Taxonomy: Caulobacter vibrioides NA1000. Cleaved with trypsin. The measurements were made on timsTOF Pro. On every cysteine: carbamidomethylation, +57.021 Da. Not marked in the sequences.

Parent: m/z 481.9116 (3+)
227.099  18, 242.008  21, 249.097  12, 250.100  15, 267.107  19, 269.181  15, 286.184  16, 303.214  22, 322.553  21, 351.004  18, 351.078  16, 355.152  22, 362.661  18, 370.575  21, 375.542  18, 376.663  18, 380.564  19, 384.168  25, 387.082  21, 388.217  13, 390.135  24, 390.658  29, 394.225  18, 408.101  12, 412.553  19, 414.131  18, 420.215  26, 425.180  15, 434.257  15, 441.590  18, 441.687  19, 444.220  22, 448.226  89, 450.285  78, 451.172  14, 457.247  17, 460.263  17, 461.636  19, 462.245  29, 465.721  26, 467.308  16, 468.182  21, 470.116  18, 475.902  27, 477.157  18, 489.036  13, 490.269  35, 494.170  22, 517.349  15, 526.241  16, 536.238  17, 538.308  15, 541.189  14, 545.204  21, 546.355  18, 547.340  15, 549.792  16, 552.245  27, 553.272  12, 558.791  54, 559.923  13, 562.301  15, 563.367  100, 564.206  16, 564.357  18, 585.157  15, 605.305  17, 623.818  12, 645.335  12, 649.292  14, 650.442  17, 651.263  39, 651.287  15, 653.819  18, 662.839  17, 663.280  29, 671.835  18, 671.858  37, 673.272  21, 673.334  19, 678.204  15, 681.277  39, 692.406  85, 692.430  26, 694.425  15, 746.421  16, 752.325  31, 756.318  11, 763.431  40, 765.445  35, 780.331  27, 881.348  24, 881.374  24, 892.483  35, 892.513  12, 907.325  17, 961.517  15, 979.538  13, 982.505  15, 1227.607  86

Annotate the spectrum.
y2 303.214; y3 450.285; y4 563.367; y5 692.406; y7 892.483; y8 979.538; y8^2 490.269; y9^2 558.791; y11^2 671.835; b5 552.245; b6 681.277; b7 752.325; b7^2 376.663; b8 881.374; y2-NH3 286.184; y6-NH3 746.421; y8-H2O 961.517; y9-H2O^2 549.792; y10-H2O 1227.607; y11-H2O^2 662.839; b6-H2O 663.280; parent-H2O^3 475.902; int(HSEA) 425.180

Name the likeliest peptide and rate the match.
TPEHSEAELFKR [very high]